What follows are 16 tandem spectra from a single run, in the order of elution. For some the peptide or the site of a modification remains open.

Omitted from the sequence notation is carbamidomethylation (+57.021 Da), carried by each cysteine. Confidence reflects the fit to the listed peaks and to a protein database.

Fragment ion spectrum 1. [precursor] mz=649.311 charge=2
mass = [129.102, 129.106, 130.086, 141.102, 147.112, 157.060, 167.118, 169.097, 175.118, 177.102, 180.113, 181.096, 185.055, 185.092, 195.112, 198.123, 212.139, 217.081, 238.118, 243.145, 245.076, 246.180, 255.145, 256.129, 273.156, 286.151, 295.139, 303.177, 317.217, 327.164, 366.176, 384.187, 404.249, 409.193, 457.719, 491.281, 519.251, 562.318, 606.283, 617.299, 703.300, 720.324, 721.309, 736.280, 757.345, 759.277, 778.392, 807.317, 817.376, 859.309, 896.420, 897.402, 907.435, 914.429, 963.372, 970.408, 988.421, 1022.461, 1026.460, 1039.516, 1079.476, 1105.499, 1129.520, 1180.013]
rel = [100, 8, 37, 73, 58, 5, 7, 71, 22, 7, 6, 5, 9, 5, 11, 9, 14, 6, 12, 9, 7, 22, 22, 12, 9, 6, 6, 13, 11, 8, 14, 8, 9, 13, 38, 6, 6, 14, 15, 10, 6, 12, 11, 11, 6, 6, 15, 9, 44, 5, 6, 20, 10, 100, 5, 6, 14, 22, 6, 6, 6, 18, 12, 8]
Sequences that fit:
1. [+26.0157]-AASQPPNSSEAGR	strong, 85%
Annotated peaks: y1 +R 175.118 | y3 +AG 303.177 | y5 +SE 519.251 | y6 +S 606.283 | y7 +N 720.324 | y8 +P 817.376 | y8^2+ 409.193 | y9 +P 914.429 | y9^2+ 457.719 | y11 +SQ 1129.520 | b2 +[+26.0157]-AA 169.097 | b3 +S 256.129 | b4 +Q 384.187 | y3-NH3 286.151 | y7-NH3 703.300 | y9-H2O 896.420 | y9-NH3 897.402 | b3-H2O 238.118 | b4-H2O 366.176 | a2 141.102 | internal-PP-CO 167.118 | internal-PP 195.112 | internal-SE 217.081

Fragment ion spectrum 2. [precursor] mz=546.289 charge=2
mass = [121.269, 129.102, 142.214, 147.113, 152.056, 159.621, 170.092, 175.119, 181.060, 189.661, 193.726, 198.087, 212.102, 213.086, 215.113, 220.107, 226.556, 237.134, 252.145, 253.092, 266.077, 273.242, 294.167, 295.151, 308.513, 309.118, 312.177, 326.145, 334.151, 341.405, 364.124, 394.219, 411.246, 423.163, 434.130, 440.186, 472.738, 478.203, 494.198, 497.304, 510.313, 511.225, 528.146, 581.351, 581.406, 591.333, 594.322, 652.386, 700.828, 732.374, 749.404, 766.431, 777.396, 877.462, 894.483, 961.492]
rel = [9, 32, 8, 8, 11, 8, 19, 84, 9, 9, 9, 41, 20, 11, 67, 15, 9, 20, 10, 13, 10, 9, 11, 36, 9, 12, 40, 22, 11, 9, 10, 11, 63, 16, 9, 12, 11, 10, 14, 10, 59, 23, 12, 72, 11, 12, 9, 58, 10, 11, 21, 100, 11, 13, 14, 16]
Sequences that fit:
1. [+26.0157]-NGQNAAVVHR	strong, 85%
Annotated peaks: y1 +R 175.119 | y2 +H 312.177 | y3 +V 411.246 | y4 +V 510.313 | y5 +A 581.351 | y6 +A 652.386 | y7 +N 766.431 | y8 +Q 894.483 | b2 +[+26.0157]-NG 198.087 | b3 +Q 326.145 | b4 +N 440.186 | b5 +A 511.225 | y2-H2O 294.167 | y2-NH3 295.151 | y3-NH3 394.219 | y7-NH3 749.404 | y8-NH3 877.462 | b2-NH3 181.060 | b3-NH3 309.118 | b4-NH3 423.163 | b5-NH3 494.198 | a2 170.092 | internal-VH 237.134

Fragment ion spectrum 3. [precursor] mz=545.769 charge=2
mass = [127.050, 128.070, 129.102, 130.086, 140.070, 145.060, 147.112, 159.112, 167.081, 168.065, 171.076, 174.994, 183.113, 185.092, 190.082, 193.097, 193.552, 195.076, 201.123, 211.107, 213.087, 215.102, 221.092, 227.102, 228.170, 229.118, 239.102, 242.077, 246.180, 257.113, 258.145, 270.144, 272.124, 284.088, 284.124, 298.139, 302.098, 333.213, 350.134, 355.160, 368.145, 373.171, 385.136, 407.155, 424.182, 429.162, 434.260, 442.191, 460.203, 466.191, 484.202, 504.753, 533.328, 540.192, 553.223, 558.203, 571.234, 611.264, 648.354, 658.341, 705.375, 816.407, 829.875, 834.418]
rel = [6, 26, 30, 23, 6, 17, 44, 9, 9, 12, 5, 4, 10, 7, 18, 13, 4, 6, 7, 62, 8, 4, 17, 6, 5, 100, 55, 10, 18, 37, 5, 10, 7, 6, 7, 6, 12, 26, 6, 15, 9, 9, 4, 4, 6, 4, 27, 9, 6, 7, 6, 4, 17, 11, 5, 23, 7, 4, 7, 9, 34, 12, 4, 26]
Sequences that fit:
1. [+26.0157]-ETEGDVTSVK	strong, 90%
Annotated peaks: y1 +K 147.112 | y2 +V 246.180 | y3 +S 333.213 | y4 +T 434.260 | y5 +V 533.328 | y6 +D 648.354 | y7 +G 705.375 | y8 +E 834.418 | b2 +[+26.0157]-ET 257.113 | b5 +EGD 558.203 | y1-H2O 129.102 | y1-NH3 130.086 | y2-H2O 228.170 | y8-H2O 816.407 | b2-H2O 239.102 | b3-H2O 368.145 | b5-H2O 540.192 | a1 128.070 | a2 229.118 | internal-VT-H2O 183.113 | internal-VT 201.123 | internal-DV 215.102 | internal-GDV 272.124 | internal-EGD-H2O 284.088 | internal-EGD 302.098 | internal-GDVT 373.171

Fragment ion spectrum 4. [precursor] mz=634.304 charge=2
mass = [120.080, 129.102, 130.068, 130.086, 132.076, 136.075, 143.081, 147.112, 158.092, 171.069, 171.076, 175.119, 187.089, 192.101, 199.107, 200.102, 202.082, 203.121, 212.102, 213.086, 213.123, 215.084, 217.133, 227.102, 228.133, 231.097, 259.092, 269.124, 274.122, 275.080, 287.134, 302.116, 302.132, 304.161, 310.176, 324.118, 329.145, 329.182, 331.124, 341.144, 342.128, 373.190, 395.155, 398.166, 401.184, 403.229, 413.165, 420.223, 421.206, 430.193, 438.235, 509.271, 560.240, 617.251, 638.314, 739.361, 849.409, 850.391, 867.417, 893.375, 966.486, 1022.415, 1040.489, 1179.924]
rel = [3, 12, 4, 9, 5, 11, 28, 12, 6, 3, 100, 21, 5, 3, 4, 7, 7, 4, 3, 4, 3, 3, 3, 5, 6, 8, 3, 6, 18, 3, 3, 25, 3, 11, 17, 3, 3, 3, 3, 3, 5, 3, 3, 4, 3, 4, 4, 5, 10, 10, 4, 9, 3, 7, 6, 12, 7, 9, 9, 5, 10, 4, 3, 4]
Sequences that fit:
1. [+26.0157]-SGMVQTEAQYK	strong, 85%
Annotated peaks: y1 +K 147.112 | y2 +Y 310.176 | y3 +Q 438.235 | y4 +A 509.271 | y5 +E 638.314 | y6 +T 739.361 | y7 +Q 867.417 | y8 +V 966.486 | b2 +[+26.0157]-SG 171.076 | b3 +M 302.116 | b4 +V 401.184 | y1-H2O 129.102 | y1-NH3 130.086 | y3-H2O 420.223 | y3-NH3 421.206 | y7-H2O 849.409 | y7-NH3 850.391 | a2 143.081 | a3 274.122 | a4 373.190 | internal-AQ 200.102 | internal-TE-H2O 213.086 | internal-VQ 228.133 | internal-TE 231.097 | internal-TEA 302.132 | internal-EAQ 329.145 | internal-VQT 329.182 | internal-QTEA 430.193 | imm(Y) 136.075

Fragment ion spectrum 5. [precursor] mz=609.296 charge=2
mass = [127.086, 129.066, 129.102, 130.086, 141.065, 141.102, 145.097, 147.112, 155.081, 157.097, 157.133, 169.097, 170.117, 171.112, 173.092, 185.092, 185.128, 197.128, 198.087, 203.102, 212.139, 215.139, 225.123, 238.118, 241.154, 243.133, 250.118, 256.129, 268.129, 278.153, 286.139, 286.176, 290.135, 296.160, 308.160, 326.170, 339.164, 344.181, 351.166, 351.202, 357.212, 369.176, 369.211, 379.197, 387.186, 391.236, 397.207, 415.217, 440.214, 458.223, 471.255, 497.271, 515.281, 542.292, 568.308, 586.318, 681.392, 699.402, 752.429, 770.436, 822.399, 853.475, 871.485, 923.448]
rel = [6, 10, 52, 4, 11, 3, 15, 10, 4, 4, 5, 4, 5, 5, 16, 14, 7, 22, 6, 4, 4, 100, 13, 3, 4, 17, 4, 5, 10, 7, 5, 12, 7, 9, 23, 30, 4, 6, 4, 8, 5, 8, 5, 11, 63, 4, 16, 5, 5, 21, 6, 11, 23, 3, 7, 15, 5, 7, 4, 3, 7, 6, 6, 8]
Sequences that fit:
1. [+26.0157]-GGGPTSSEQIMK	very weak, 35%
Annotated peaks: y1 +K 147.112 | y2 +M 278.153 | y3 +I 391.236 | y7 822.399 | y8 +T 923.448 | b2 +[+26.0157]-GG 141.065 | b3 +G 198.087 | y1-H2O 129.102 | y1-NH3 130.086

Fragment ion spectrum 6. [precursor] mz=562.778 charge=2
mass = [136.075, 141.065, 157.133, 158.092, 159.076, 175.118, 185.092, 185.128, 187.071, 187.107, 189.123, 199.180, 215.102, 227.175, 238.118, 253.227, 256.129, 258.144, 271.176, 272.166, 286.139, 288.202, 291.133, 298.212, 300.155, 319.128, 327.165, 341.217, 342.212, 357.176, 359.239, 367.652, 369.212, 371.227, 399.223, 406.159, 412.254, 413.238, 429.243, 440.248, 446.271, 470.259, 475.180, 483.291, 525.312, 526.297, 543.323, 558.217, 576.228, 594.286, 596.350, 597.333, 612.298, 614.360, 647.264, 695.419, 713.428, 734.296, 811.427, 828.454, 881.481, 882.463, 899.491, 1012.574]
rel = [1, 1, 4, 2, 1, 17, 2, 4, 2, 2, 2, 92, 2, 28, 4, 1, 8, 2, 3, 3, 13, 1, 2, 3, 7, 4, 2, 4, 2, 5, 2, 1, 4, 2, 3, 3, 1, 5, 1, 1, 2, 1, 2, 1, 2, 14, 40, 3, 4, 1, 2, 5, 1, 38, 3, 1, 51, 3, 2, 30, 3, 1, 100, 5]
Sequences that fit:
1. [+26.0157]-YESSTASALVA	weak, 40%
Annotated peaks: y2 +VA 189.123 | b2 +[+26.0157]-YE 319.128 | b3 +S 406.159 | y7-H2O 614.360 | b4-H2O 475.180 | b5-H2O 576.228 | b6-H2O 647.264 | b7-H2O 734.296 | a2 291.133 | imm(Y) 136.075

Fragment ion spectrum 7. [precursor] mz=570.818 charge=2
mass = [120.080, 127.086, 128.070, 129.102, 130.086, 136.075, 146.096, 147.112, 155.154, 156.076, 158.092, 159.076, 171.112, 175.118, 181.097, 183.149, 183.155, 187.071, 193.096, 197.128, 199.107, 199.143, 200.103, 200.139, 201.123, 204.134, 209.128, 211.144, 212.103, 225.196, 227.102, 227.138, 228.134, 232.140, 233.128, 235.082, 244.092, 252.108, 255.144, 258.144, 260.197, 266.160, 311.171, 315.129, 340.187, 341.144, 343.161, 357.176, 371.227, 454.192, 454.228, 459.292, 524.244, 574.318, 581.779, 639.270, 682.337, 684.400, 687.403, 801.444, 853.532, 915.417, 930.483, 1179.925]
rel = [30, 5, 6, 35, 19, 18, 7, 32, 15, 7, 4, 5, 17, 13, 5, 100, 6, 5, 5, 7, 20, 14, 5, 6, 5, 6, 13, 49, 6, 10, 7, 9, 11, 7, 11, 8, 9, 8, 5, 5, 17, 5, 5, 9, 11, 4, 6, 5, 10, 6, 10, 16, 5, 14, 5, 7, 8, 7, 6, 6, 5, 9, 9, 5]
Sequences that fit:
1. [+26.0157]-LAENIDAQLK	strong, 85%
Annotated peaks: y1 +K 147.112 | y2 +L 260.197 | y4 +AQ 459.292 | y5 +D 574.318 | y6 +I 687.403 | y7 +N 801.444 | y8 +E 930.483 | b2 +[+26.0157]-LA 211.144 | b3 +E 340.187 | b4 +N 454.228 | b6 +ID 682.337 | y1-H2O 129.102 | y1-NH3 130.086 | y3-NH3 371.227 | a2 183.149 | internal-DA-CO 159.076 | internal-DA 187.071 | internal-AQ 200.103 | internal-NI-CO 200.139 | internal-NI 228.134 | internal-EN 244.092 | internal-AEN 315.129 | internal-NID 343.161 | internal-ENI 357.176

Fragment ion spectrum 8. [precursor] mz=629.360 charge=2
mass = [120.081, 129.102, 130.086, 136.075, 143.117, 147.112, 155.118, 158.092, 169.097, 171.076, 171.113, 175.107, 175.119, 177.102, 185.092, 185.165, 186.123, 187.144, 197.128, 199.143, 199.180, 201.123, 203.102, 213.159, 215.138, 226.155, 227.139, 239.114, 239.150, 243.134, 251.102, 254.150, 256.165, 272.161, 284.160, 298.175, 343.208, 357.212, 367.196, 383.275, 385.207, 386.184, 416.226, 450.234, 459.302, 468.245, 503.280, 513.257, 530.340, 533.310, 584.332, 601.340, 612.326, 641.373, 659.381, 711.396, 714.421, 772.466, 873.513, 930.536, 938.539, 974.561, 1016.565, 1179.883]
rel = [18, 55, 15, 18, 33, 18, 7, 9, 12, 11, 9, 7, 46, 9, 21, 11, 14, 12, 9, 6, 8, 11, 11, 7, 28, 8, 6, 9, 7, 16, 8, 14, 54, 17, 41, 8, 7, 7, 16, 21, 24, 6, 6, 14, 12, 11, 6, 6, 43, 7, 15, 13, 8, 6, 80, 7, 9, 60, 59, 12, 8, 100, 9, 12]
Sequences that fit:
1. [+26.0157]-ISGTTALQEALK	very weak, 35%
Annotated peaks: y1 +K 147.112 | y7 772.466 | y8 +T 873.513 | y9 +T 974.561 | b2 +[+26.0157]-IS 227.139 | b3 +G 284.160 | b4 +T 385.207 | y1-H2O 129.102 | y1-NH3 130.086 | b4-H2O 367.196 | b5-H2O 468.245 | a2 199.143 | a3 256.165 | a4 357.212

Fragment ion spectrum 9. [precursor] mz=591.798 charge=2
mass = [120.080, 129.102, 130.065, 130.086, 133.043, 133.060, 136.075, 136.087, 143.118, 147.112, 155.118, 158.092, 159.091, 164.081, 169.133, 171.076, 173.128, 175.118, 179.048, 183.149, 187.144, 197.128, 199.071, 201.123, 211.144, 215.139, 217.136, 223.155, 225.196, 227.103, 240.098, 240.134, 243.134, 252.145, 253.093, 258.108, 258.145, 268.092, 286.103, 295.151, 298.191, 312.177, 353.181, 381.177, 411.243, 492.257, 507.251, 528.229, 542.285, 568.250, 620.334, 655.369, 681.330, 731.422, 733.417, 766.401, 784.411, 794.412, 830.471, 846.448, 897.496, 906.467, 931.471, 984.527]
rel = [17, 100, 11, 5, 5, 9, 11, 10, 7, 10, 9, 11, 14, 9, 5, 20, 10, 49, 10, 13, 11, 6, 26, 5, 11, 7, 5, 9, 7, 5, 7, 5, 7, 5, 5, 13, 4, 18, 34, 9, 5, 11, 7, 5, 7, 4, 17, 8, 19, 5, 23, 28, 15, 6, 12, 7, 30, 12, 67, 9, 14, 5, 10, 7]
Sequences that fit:
1. [+26.0157]-DGSLELMVHR	strong, 90%
Annotated peaks: y1 +R 175.118 | y2 +H 312.177 | y3 +V 411.243 | y4 +M 542.285 | y5 +L 655.369 | y6 +E 784.411 | y7 +L 897.496 | y8 +S 984.527 | b2 +[+26.0157]-DG 199.071 | b3 +S 286.103 | b5 +LE 528.229 | y1-NH3 158.092 | y2-NH3 295.151 | y6-H2O 766.401 | b3-H2O 268.092 | b4-H2O 381.177 | a2 171.076 | a3 258.108 | internal-GSL-H2O 240.134 | internal-GSL 258.145

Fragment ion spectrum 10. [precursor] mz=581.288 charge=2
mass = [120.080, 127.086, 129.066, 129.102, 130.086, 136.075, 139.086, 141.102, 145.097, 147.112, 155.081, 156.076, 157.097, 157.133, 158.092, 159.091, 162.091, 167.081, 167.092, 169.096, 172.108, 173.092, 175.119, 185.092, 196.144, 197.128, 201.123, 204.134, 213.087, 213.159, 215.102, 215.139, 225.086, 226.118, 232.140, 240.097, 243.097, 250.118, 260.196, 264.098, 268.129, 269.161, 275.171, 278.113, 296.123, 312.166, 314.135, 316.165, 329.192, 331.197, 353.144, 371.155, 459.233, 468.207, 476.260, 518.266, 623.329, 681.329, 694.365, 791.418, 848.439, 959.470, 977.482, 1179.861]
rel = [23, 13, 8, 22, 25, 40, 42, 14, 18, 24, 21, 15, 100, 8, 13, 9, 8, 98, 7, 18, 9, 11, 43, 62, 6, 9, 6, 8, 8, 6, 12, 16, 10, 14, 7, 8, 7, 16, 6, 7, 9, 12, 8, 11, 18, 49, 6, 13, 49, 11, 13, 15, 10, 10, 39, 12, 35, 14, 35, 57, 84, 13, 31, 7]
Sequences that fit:
1. [+26.0157]-ASEGPAFFPGR	strong, 85%
Annotated peaks: y1 +R 175.119 | y2 +G 232.140 | y3 +P 329.192 | y4 +F 476.260 | y5 +F 623.329 | y5^2+ 312.166 | y6 +A 694.365 | y7 +P 791.418 | y8 +G 848.439 | y9 +E 977.482 | b2 +[+26.0157]-AS 185.092 | b3 +E 314.135 | b4 +G 371.155 | b5 +P 468.207 | y1-NH3 158.092 | y4-NH3 459.233 | y9-H2O 959.470 | b2-H2O 167.081 | b3-H2O 296.123 | b4-H2O 353.144 | a2 157.097 | internal-GP-CO 127.086 | internal-PA-CO 141.102 | internal-GP 155.081 | internal-PA 169.096 | internal-GPA 226.118 | internal-PAF 316.165 | imm(F) 120.080

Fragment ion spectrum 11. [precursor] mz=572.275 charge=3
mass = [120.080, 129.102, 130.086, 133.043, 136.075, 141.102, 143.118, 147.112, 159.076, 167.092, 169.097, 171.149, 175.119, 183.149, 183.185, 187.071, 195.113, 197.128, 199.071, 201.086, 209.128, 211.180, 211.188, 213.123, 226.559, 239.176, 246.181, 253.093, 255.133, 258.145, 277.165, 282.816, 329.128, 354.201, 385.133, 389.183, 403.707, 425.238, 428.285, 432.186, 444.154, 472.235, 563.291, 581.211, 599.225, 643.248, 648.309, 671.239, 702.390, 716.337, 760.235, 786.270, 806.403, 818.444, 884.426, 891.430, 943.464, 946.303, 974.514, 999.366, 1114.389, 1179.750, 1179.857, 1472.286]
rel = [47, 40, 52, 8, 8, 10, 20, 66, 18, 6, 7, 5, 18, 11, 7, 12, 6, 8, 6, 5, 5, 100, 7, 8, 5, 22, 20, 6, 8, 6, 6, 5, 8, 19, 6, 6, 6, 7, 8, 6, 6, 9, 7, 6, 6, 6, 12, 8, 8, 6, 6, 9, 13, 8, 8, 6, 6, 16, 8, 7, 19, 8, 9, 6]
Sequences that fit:
1. [+26.0157]-VLDAESMHDCVSVVK	strong, 90%
Annotated peaks: y1 +K 147.112 | y2 +V 246.181 | y7 806.403 | y7^2+ 403.707 | y8 +H 943.464 | y8^2+ 472.235 | b2 +[+26.0157]-VL 239.176 | b3 +D 354.201 | b4 +A 425.238 | y1-H2O 129.102 | y1-NH3 130.086 | a2 211.180 | imm(C(cam)) 133.043

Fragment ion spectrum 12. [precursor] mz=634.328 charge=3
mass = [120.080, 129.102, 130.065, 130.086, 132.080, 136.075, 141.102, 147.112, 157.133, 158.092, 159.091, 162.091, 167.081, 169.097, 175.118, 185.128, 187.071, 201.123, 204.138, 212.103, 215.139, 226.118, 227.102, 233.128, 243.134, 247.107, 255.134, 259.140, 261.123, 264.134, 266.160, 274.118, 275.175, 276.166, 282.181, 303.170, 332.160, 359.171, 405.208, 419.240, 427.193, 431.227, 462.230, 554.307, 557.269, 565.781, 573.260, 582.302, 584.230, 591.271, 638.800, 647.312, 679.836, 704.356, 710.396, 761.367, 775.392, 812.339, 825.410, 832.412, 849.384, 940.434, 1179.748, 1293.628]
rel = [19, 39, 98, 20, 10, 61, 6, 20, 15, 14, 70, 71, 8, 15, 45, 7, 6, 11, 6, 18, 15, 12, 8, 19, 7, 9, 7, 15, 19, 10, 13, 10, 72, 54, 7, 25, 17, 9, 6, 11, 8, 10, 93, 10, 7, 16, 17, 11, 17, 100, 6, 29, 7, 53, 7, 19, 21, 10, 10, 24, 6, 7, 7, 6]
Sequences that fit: unassigned

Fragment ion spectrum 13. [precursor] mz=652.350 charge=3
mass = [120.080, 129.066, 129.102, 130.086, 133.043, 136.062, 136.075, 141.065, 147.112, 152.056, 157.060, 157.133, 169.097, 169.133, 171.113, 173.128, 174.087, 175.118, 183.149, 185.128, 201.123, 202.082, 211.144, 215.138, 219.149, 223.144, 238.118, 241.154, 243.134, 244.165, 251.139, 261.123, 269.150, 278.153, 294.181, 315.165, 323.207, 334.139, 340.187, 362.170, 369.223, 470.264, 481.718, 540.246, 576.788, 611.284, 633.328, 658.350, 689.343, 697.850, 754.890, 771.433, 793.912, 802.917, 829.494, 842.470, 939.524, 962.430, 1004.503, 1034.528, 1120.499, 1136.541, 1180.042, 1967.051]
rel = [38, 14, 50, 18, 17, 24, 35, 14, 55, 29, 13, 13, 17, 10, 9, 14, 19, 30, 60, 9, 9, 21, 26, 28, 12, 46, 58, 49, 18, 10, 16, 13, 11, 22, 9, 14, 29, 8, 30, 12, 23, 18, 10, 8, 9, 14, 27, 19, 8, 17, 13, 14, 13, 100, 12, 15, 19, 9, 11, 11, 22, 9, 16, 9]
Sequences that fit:
1. [+26.0157]-GGPLPLEIMSGGGTHRPPR	weak, 40%
Annotated peaks: y1 +R 175.118 | y3 +PP 369.223 | y11^2+ 576.788 | y12^2+ +I 633.328 | y13^2+ +E 697.850 | y15^2+ +PL 802.917 | b2 +[+26.0157]-GG 141.065 | b3 +P 238.118 | b16^2+ 793.912 | y10-NH3 1004.503 | y13-NH3^2+ 689.343 | internal-SGG 202.082 | internal-PLE 340.187

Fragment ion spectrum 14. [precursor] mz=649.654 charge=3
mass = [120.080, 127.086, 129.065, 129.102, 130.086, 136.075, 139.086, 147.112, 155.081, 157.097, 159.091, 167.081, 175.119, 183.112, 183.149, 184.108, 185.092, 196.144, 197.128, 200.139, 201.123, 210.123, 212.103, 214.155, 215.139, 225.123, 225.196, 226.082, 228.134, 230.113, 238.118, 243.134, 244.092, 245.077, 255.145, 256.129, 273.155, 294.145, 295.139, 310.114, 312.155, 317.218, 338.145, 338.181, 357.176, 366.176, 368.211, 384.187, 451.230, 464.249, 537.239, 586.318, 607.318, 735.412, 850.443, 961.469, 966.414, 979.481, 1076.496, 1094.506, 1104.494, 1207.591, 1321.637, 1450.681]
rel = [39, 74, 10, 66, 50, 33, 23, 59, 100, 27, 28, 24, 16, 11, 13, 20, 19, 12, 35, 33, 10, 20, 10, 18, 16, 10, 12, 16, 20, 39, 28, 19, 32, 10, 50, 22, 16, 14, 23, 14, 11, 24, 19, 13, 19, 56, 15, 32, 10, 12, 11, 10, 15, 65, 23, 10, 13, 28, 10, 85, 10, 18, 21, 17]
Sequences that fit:
1. [+26.0157]-AGTQIENIDEDFRDGLK	strong, 90%
Annotated peaks: y1 +K 147.112 | y3 +GL 317.218 | y6 +FRD 735.412 | y6^2+ 368.211 | y7 +D 850.443 | y8 +E 979.481 | y9 +D 1094.506 | y10 +I 1207.591 | y11 +N 1321.637 | y12 +E 1450.681 | b2 +[+26.0157]-AG 155.081 | b3 +T 256.129 | b4 +Q 384.187 | y1-H2O 129.102 | y1-NH3 130.086 | y8-H2O 961.469 | y9-H2O 1076.496 | b3-H2O 238.118 | b4-H2O 366.176 | a2 127.086 | a3 228.134 | internal-TQ-H2O 212.103 | internal-IE-CO 215.139 | internal-IE-H2O 225.123 | internal-EN-H2O 226.082 | internal-TQ 230.113 | internal-IE 243.134 | internal-EN 244.092 | internal-DE 245.077 | internal-IEN 357.176 | imm(F) 120.080

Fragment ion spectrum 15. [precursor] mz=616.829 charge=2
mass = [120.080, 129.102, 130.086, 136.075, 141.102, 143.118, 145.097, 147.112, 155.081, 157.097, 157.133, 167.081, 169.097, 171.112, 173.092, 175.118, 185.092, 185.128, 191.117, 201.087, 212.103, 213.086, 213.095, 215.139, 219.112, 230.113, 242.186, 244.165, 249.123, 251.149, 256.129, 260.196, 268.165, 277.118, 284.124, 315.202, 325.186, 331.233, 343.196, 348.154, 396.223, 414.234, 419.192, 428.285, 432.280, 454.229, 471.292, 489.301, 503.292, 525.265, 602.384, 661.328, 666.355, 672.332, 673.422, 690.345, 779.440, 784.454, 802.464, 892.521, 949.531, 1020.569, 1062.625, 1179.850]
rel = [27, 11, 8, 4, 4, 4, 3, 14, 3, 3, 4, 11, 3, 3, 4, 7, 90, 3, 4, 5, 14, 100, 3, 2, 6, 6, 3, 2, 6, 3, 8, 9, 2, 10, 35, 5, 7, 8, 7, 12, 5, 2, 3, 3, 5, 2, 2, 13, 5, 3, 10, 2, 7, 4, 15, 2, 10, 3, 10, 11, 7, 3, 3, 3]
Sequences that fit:
1. [+26.0157]-DAAFEALGTALK	strong, 85%
Annotated peaks: y1 +K 147.112 | y2 +L 260.196 | y3 +A 331.233 | y4 +T 432.280 | y5 +G 489.301 | y6 +L 602.384 | y7 +A 673.422 | y8 +E 802.464 | y9 +F 949.531 | y10 +A 1020.569 | b2 +[+26.0157]-DA 213.086 | b3 +A 284.124 | y1-H2O 129.102 | y1-NH3 130.086 | y2-H2O 242.186 | y5-H2O 471.292 | y8-H2O 784.454 | a2 185.092 | a3 256.129 | internal-LG-CO 143.118 | internal-TA-CO 145.097 | internal-TA-H2O 155.081 | internal-AL-CO 157.133 | internal-LG 171.112 | internal-TA 173.092 | internal-AL 185.128 | internal-AF-CO 191.117 | internal-EA 201.087 | internal-GTA-H2O 212.103 | internal-AF 219.112 | internal-GTA 230.113 | internal-FE-CO 249.123 | internal-FE 277.118 | internal-ALGT 343.196 | internal-AFE 348.154 | internal-AAFE 419.192 | imm(F) 120.080

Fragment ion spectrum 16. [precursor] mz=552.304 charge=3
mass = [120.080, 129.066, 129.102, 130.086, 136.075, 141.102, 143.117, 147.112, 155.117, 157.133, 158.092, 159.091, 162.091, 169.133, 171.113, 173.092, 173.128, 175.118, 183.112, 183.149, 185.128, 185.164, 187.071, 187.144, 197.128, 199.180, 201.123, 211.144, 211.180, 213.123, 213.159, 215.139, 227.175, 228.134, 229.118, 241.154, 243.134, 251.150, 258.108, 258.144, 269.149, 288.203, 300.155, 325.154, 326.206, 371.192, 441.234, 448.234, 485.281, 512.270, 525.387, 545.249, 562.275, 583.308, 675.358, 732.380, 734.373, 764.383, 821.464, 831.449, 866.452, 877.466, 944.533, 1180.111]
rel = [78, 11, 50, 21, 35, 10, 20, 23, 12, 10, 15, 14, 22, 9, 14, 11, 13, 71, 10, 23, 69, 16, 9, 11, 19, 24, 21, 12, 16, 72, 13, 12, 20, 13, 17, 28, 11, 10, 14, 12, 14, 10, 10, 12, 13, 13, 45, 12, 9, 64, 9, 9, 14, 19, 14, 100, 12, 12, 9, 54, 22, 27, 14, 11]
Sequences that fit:
1. [+26.0157]-SVLDAAQIVGLNCLR	strong, 90%
Annotated peaks: y1 +R 175.118 | y2 +L 288.203 | y3 +C 448.234 | y4 +N 562.275 | y5 +L 675.358 | y6 +G 732.380 | y7 +V 831.449 | y8 +I 944.533 | b2 +[+26.0157]-SV 213.123 | b3 +L 326.206 | b4 +D 441.234 | b5 +A 512.270 | b6 +A 583.308 | y1-NH3 158.092 | y4-NH3 545.249 | a2 185.128 | internal-GL-CO 143.117 | internal-GL 171.113 | internal-VL-CO 185.164 | internal-DA 187.071 | internal-LD-CO 201.123 | internal-VL 213.159 | internal-LN 228.134 | internal-LD 229.118 | internal-DAA 258.108 | internal-LDA 300.155 | internal-LDAA 371.192

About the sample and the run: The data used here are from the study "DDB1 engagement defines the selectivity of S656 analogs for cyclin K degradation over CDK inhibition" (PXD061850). organism=Homo sapiens. The sample: strain: OCI-AML5; material: cells. Protein cleavage by trypsin. Instrument: Q Exactive HF (fragmentation by HCD).